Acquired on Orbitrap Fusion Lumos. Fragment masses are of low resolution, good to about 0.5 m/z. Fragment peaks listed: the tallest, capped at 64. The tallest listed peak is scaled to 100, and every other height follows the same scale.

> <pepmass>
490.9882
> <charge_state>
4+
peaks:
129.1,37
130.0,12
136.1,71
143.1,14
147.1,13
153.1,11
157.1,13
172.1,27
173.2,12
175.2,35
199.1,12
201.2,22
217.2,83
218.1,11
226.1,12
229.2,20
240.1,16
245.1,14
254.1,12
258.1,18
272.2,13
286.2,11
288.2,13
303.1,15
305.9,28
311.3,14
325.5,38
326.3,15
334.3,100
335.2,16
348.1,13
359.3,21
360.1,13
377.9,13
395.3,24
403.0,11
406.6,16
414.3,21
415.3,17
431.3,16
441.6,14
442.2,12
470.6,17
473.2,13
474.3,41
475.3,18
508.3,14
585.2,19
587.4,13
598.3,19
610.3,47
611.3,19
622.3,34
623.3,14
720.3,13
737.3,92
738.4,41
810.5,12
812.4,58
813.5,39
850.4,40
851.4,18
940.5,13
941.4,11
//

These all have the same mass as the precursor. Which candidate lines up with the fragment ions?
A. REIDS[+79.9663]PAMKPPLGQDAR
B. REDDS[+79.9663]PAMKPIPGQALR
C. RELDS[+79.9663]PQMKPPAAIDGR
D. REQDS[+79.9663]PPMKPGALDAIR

The answer is D, REQDS[+79.9663]PPMKPGALDAIR.

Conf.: firm
Annotation:
129.1  a1
157.1  y1-18
175.2  y1
258.1  a2
286.2  b2
288.2  y2
348.1  b6-98(2+)
359.3  y3
414.3  b3
474.3  y4
475.3  y4 13C
587.4  y5
598.3  b5-98
812.4  y8
813.5  y8 13C
940.5  y9